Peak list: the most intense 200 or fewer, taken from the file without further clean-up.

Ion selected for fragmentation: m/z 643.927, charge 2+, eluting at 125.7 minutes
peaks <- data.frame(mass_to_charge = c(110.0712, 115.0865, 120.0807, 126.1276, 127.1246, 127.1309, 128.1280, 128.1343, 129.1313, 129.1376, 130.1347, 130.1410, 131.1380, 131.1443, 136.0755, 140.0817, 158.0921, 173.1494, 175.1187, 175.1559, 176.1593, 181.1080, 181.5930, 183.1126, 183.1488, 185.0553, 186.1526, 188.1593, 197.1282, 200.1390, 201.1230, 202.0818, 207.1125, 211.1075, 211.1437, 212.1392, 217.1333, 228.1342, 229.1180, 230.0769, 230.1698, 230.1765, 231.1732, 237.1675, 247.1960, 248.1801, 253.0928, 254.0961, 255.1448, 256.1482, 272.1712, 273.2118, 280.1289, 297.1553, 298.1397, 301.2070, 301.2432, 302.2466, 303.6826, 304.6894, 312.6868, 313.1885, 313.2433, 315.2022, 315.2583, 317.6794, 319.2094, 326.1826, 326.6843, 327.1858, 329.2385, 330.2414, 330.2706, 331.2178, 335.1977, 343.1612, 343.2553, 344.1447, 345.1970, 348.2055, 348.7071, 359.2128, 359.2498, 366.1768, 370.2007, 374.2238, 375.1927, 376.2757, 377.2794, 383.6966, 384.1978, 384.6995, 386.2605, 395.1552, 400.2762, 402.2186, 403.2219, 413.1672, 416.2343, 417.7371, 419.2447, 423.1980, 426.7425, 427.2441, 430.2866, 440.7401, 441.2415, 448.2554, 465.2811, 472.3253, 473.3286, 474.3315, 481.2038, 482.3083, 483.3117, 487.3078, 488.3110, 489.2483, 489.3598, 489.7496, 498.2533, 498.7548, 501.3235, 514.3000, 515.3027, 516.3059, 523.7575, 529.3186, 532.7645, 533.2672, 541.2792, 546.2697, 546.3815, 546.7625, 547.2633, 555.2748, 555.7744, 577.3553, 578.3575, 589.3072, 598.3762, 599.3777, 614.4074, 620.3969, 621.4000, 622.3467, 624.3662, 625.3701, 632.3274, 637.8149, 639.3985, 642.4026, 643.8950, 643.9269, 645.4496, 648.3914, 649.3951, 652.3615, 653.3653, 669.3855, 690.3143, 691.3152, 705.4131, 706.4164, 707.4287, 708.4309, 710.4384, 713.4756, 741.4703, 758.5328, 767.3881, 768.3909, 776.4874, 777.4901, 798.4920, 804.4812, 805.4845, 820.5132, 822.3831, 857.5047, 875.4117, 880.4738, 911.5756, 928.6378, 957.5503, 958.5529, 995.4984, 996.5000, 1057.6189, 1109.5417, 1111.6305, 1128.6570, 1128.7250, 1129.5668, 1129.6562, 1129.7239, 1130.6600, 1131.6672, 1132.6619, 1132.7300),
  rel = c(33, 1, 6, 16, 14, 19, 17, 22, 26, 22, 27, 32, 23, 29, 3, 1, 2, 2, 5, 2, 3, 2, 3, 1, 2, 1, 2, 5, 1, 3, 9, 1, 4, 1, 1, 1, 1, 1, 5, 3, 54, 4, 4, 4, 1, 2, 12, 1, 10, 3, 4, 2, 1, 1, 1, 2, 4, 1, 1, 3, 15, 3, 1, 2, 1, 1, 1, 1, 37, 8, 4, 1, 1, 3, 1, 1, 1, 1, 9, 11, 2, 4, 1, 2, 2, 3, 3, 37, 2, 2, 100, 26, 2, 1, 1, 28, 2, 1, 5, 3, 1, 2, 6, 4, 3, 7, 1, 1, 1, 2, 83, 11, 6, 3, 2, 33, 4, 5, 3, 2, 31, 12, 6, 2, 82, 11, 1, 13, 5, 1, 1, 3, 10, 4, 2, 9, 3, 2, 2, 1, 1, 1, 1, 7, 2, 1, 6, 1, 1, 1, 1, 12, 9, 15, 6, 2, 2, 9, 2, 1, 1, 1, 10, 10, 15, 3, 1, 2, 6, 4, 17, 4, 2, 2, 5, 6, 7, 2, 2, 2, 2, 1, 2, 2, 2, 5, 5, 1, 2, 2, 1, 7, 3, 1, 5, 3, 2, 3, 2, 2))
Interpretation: (tmt)-EGLLVGLK(tmt) (0.90)
Modified residues: a TMT 6/10/11-plex tag on the N-terminus and a TMT 6/10/11-plex tag on K8
Formula: C54[13C]8H109N11[15N]2O15
Theoretical neutral mass: 1285.8375 Da
Share of listed intensity explained: 30%
Bonds covered: 6 of 7
Measured neutral mass: 1285.839 Da
Marked peaks: 230.17 -> tag ion, 376.28 -> y1, 130.14 -> tag reporter, 131.14 -> tag reporter, 130.13 -> tag reporter, 129.13 -> tag reporter, 131.14 -> tag reporter, 129.14 -> tag reporter, 128.13 -> tag reporter, 127.13 -> tag reporter, 128.13 -> tag reporter, 126.13 -> tag reporter, 643.93 -> precursor(2+), 127.12 -> tag reporter, 529.32 -> b3, 546.38 -> y3, 741.47 -> b5, 501.32 -> a3, 416.23 -> b2, 798.49 -> b6, 359.21 -> b1, 231.17 -> tag ion+i, 758.53 -> y5, 331.22 -> a1, 489.36 -> y2, 928.64 -> y7, 377.28 -> y1+i, 911.58 -> b7, 713.48 -> a5, 359.25 -> y1-NH3

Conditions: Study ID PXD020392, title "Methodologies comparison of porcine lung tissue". Source species: Sus scrofa domesticus. The proteins had been digested by trypsin. Precursors were fragmented using HCD; instrument: Orbitrap Fusion Lumos.